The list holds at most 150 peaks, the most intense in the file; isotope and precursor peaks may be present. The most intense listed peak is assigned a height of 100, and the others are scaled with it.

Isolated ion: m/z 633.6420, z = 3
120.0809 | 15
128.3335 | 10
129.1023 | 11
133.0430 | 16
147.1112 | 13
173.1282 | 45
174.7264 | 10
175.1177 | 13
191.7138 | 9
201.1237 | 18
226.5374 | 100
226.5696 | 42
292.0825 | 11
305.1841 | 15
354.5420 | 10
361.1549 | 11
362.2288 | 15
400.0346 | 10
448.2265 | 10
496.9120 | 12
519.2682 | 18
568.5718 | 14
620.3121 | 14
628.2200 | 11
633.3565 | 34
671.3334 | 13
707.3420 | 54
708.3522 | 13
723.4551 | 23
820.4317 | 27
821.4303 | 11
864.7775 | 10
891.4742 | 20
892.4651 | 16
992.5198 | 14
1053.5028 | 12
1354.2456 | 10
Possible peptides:
- SLC(cam)MLSNTTAISTAWSR, secure, 99%
Precursor mass error: +0.8 ppm
Share of listed intensity explained: 38%
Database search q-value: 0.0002
Observed mass: 1897.904 Da
Interpreted peaks: 133.0430 = imm. C(cam), 173.1282 = a2, 175.1177 = y1, 201.1237 = b2, 361.1549 = b3, 448.2265 = y3, 519.2682 = y4, 620.3121 = y5, 707.3420 = y6, 820.4317 = y7, 821.4303 = y7 isotope, 891.4742 = y8, 992.5198 = y9

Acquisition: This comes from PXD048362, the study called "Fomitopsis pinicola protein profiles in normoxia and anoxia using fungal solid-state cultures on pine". Organism: Fomitopsis pinicola. Digest: trypsin. Data were collected on Orbitrap Exploris 480.